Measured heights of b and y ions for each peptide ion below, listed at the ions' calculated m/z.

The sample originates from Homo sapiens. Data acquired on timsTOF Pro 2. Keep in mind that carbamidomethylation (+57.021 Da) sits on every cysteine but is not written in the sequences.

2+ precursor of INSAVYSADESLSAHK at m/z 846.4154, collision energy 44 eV
485.2718;100 "b5"
886.4265;46 "y8"
957.4636;68 "y9"
1044.4956;28 "y10"
1137.5059;84 "b11"
1207.5590;30 "y11"

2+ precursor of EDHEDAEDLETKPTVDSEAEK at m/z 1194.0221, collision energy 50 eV
347.1925;75 "y3"
382.1357;83 "b3"
563.2672;57 "y5"
626.2053;100 "b5"
678.2941;57 "y6"
941.3119;95 "b8"
975.4630;54 "y9"
1054.3960;85 "b9"
1561.7592;59 "y14"

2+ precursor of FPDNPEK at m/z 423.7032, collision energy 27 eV
373.2082;60 "y3"
474.1983;47 "b4"
487.2511;4 "y4"
602.2780;100 "y5"
699.3308;32 "y6"

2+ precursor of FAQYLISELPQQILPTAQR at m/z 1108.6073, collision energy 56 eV
303.1775;57 "y2"
347.1714;63 "b3"
510.2347;80 "b4"
572.3151;100 "y5"
623.3188;59 "b5"
685.3992;88 "y6"
736.4028;74 "b6"
798.4832;61 "y7"
823.4349;29 "b7"
926.5418;55 "y8"
1054.6003;33 "y9"
1065.5615;43 "b9"
1151.6531;59 "y10"
1264.7372;47 "y11"
1393.7798;26 "y12"

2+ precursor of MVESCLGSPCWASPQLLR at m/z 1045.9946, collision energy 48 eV
288.2030;14 "y2"
360.1588;17 "b3"
401.2871;19 "y3"
447.1908;13 "b4"
529.3456;23 "y4"
607.2214;18 "b5"
626.3984;100 "y5"
713.4304;65 "y6"
720.3055;14 "b6"
777.3270;40 "b7"
784.4676;26 "y7"
864.3590;31 "b8"
970.5469;8 "y8"
1121.4424;9 "b10"
1130.5775;2 "y9"
1227.6302;44 "y10"
1307.5217;32 "b11"
1314.6624;11 "y11"
1371.6838;39 "y12"
1378.5588;10 "b12"
1465.5908;11 "b13"
1484.7678;21 "y13"
1644.7985;5 "y14"

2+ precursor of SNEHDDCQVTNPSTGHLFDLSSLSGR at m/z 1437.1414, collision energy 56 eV
606.3206;100 "y6"
698.2376;79 "b6"
719.4046;70 "y7"
1288.6644;52 "y12"
1300.4858;58 "b11"

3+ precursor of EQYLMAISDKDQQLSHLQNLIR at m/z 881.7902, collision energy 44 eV
421.1718;100 "b3"
447.2694;14 "y7^2+"
490.7854;94 "y8^2+"
515.3300;24 "y4"
534.2559;49 "b4"
643.3886;60 "y5"
675.3860;58 "y11^2+"
736.3334;23 "b6"
756.4727;41 "y6"
796.9470;53 "y13^2+"
832.4034;40 "b14^2+"
849.4175;32 "b7"
893.5316;34 "y7"
897.9765;56 "y15^2+"
954.5185;41 "y16^2+"
980.5636;42 "y8"
990.0370;70 "y17^2+"
1055.5574;88 "y18^2+"
1093.6477;7 "y9"
1112.0994;43 "y19^2+"
1178.5837;34 "b20^2+"
1193.6310;25 "y20^2+"
1221.7062;28 "y10"
1294.5984;28 "b11"
1349.7648;21 "y11"

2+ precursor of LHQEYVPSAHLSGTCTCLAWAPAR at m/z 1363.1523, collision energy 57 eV
600.3253;100 "y5"
671.3148;17 "b5"
671.3624;70 "y6"
770.3832;78 "b6"
1045.5248;47 "y9"
1275.6481;24 "b11"
1363.6245;79 "y12"

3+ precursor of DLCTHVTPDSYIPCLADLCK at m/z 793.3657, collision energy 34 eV
414.1895;13 "b7^2+"
420.2275;17 "y3"
488.7332;35 "y8^2+"
520.2293;35 "b9^2+"
535.2545;31 "y4"
545.2752;39 "y9^2+"
563.7453;27 "b10^2+"
606.2916;23 "y5"
627.2555;16 "b5"
670.3229;20 "y11^2+"
719.3756;20 "y6"
726.3239;17 "b6"
827.3716;18 "b7"
830.3607;14 "b14^2+"
879.4063;28 "y7"
976.4590;100 "y8"
995.4741;18 "y17^2+"
1039.4513;19 "b9"
1126.4834;14 "b10"
1289.5466;20 "b11"
1402.6307;12 "b12"

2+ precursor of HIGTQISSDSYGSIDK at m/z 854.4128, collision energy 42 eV
262.1397;68 "y2"
375.2238;100 "y3"
519.2773;56 "y5"
537.2780;35 "b5"
650.3621;59 "b6"
682.3406;74 "y6"
737.3940;58 "b7"
884.3996;67 "y8"
939.4531;66 "b9"
971.4316;37 "y9"
1026.4851;38 "b10"
1058.4636;50 "y10"
1171.5477;28 "y11"
1446.6859;50 "b14"
1457.6754;41 "y14"
1561.7129;50 "b15"

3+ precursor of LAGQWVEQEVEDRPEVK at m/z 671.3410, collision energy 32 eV
472.2766;4 "y4"
486.2614;5 "y8^2+"
556.2878;35 "b5"
614.8120;55 "y10^2+"
628.3777;4 "y5"
679.3333;100 "y11^2+"
728.8676;41 "y12^2+"
743.4046;33 "y6"
821.9072;53 "y13^2+"
872.4472;28 "y7"
914.4472;61 "y15^2+"
949.9658;66 "y16^2+"
971.5156;30 "y8"
1228.6168;58 "y10"
1357.6594;30 "y11"
1456.7278;8 "y12"

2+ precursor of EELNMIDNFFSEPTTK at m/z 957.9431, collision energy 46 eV
259.0925;100 "b2"
446.2609;80 "y4"
486.2195;92 "b4"
575.3035;73 "y5"
617.2599;43 "b5"
662.3356;11 "y6"
730.3440;42 "b6"
809.4039;55 "y7"
956.4724;50 "y8"
959.4139;53 "b8"
1070.5153;36 "y9"
1185.5422;52 "y10"
1298.6263;43 "y11"

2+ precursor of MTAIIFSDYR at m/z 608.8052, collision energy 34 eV
338.1823;25 "y2"
540.2413;56 "y4"
687.3097;77 "y5"
800.3937;94 "y6"
913.4778;34 "y7"
984.5149;100 "y8"

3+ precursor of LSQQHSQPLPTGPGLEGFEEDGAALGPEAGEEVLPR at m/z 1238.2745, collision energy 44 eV
613.3668;70 "y5"
799.4308;75 "y7"
1019.5269;67 "b9"
1096.5634;38 "y10"
1124.5294;51 "b21^2+"
1153.5848;43 "y11"
1220.0874;19 "y24^2+"
1248.5981;100 "y25^2+"
1266.6688;23 "y12"
1309.1301;74 "b26^2+"